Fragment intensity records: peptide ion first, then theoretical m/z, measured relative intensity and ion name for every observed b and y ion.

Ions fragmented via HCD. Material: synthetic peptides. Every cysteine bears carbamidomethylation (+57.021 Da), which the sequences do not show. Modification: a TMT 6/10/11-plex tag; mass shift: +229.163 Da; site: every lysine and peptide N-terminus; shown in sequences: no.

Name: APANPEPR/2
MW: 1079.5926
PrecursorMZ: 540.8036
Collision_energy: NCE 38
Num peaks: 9
175.119 24 y1
272.172 100 y2
301.207 41 b1
469.297 9 b3
498.267 6 y4
583.340 34 b4
680.393 4 b5
780.400 35 y7
809.435 40 b6

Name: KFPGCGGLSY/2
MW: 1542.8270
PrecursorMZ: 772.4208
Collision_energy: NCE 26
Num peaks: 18
182.081 2 y1
269.113 7 y2
524.804 8 b5(2+)
553.315 7 b6(2+)
581.826 37 b7(2+)
587.428 16 b1
638.368 100 b8(2+)
656.271 1 y6
681.884 92 b9(2+)
734.497 24 b2
810.345 24 y8
831.549 1 b3
888.571 2 b4
957.413 12 y9
1048.601 3 b5
1105.623 2 b6
1162.644 5 b7
1275.728 6 b8

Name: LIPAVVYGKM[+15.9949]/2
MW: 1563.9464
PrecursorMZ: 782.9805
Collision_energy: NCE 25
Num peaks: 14
343.254 23 b1
456.338 100 b2
555.315 7 y8(2+)
580.333 5 y3
611.857 5 y9(2+)
624.428 5 b4
700.458 22 b9(2+)
723.497 9 b5
743.396 6 y4
822.565 9 b6
842.464 9 y5
985.628 4 b7
1109.623 72 y8
1222.707 9 y9

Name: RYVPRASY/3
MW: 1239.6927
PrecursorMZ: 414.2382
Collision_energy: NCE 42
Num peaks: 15
182.081 100 y1
193.639 61 b1(2+)
269.113 18 y2
275.171 27 b2(2+)
324.705 69 b3(2+)
373.232 23 b4(2+)
386.271 20 b1
496.251 10 y4
530.317 5 b7(2+)
549.335 10 b2
593.304 99 y5
648.403 14 b3
692.373 30 y6
745.456 11 b4
855.436 20 y7

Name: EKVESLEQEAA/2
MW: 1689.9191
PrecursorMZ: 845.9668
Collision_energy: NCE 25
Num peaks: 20
161.092 1 y2
290.135 1 y3
359.213 3 b1
418.193 4 y4
516.310 3 b5(2+)
547.236 1 y5
572.853 7 b6(2+)
637.374 28 b7(2+)
701.403 40 b8(2+)
716.471 2 b2
747.352 1 y7
765.924 100 b9(2+)
801.443 82 b10(2+)
815.539 2 b3
944.582 4 b4
1031.614 2 b5
1144.698 4 b6
1273.740 7 b7
1332.721 1 y10
1401.799 2 b8